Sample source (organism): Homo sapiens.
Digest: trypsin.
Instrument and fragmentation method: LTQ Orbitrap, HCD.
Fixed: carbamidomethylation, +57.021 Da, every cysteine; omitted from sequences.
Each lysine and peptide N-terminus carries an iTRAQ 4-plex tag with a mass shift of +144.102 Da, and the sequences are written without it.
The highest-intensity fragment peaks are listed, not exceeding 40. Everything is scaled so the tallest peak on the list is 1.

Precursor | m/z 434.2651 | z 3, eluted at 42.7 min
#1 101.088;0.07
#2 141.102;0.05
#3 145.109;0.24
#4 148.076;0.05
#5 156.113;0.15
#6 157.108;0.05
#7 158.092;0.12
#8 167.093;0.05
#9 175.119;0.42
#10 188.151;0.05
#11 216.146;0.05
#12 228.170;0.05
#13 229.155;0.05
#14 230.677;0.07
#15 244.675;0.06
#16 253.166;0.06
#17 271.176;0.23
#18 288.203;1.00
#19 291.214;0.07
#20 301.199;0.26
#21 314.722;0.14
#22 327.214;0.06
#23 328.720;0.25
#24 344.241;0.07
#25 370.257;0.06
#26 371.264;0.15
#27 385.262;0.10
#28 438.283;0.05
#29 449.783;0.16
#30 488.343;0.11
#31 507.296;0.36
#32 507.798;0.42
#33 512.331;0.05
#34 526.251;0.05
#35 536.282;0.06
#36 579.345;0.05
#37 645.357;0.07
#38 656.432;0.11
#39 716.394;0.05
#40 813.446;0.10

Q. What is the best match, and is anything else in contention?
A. AKPALEDLR
Probability: 99%
Alternatives: nothing close

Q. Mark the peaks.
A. 175.119 y1; 288.203 y2; 645.357 y5; 716.394 y6; 813.446 y7; 216.146 b1; 488.343 b2; 244.675 b2^2+; 656.432 b4; 328.720 b4^2+; 385.262 b5^2+; 449.783 b6^2+; 507.296 b7^2+; 157.108 y1-H2O; 158.092 y1-NH3; 271.176 y2-NH3; 188.151 a1; 370.257 int. KP; 526.251 int. PALED; 145.109 cleaved tag; 507.798 b7^2+ isotope

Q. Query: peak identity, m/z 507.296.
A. The ion observed at m/z 507.296 is b7^2+. It represents the first 7 residues (AKPALED), charge 2+.